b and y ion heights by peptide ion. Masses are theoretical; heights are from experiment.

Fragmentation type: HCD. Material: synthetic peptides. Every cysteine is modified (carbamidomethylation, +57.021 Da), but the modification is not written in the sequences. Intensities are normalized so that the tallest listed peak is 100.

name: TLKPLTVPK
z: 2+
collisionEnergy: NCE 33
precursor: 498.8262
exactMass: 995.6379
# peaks
147.113 22 (y1)
215.139 13 (b2)
244.166 90 (y2)
327.713 4 (y6^2)
343.234 9 (y3)
391.760 28 (y7^2)
440.287 5 (b4)
444.282 7 (y4)
448.302 2 (y8^2)
557.366 4 (y5)
654.419 100 (y6)
753.487 16 (b7)
782.513 30 (y7)
895.598 2 (y8)

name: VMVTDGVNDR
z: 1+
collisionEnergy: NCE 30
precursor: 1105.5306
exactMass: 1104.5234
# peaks
175.119 32 (y1)
231.116 4 (b2)
290.146 2 (y2)
330.185 2 (b3)
404.189 1 (y3)
560.279 100 (y5)
603.281 4 (b6)
675.306 2 (y6)
702.349 2 (b7)
776.353 1 (y7)

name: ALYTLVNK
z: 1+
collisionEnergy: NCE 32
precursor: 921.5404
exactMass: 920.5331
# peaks
185.128 20 (b2)
261.156 61 (y2)
348.192 37 (b3)
360.224 48 (y3)
449.239 100 (b4)
473.308 39 (y4)
562.324 26 (b5)
574.356 37 (y5)
661.392 20 (b6)
737.419 18 (y6)

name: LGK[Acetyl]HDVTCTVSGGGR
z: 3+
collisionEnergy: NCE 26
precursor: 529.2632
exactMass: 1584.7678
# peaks
217.111 3 (y5^2)
266.646 3 (y6^2)
289.162 3 (y3)
346.183 22 (y4)
346.690 2 (b6^2)
397.214 5 (b7^2)
433.215 100 (y5)
447.709 2 (y9^2)
477.229 9 (b8^2)
527.753 20 (b9^2)
532.284 29 (y6)
577.287 5 (b10^2)
593.304 3 (b5)
620.803 5 (b11^2)
623.286 2 (y12^2)
633.331 21 (y7)
692.373 7 (b6)
736.849 4 (y14^2)
894.410 2 (y9)
953.451 5 (b8)
1054.499 9 (b9)

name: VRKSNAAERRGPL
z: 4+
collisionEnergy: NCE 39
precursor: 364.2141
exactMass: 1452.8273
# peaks
132.102 2 (y1)
229.155 46 (y2)
236.156 14 (b4^2)
256.177 57 (b2)
286.176 9 (y3)
293.177 11 (b5^2)
299.693 66 (y5^2)
328.696 6 (b6^2)
338.193 5 (b9^3)
364.214 22 (y6^2)
384.272 42 (b3)
399.733 63 (y7^2)
400.227 37 (y11^3)
435.251 100 (y8^2)
442.277 23 (y4)
452.260 14 (y12^3)
471.304 38 (b4)
492.273 23 (y9^2)
506.786 3 (b9^2)
535.789 17 (y10^2)
585.347 15 (b5)
599.836 6 (y11^2)
656.384 6 (b6)
727.421 3 (y6)